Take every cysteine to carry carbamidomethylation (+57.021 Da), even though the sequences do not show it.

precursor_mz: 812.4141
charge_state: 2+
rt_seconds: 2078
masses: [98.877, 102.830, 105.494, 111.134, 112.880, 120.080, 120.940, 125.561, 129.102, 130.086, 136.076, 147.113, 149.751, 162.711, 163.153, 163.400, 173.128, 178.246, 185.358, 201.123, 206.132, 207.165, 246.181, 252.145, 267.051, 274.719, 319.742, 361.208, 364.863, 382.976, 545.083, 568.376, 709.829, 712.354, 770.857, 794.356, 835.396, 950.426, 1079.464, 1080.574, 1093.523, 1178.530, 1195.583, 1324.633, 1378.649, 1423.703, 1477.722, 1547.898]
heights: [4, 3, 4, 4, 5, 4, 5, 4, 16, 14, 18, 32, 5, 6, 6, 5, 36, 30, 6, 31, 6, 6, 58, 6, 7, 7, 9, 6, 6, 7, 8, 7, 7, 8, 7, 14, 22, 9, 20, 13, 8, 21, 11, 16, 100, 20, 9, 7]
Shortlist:
  SIVEDLRTEGYDVK | 0.99
Error: -0.9 ppm; Intensity explained: 61%; Backbone bonds with an ion: 7 of 13; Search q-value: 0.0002; Precursor neutral mass: 1622.814 Da
What each peak is: 129.102 is y1-18, 130.086 is y1-17, 136.076 is imm. Y, 147.113 is y1, 173.128 is a2, 201.123 is b2, 246.181 is y2, 361.208 is y3, 712.354 is y12^2, 794.356 is y7-17, 1080.574 is y9, 1195.583 is y10, 1324.633 is y11, 1378.649 is b12, 1423.703 is y12, 1477.722 is b13

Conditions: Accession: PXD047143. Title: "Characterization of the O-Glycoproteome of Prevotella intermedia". In terms of species, the sample is from Prevotella intermedia ATCC 25611 = DSM 20706. Sample conditions: strain: ATCC 25611. Protease for the digest: trypsin. Instrument: Orbitrap Fusion Lumos.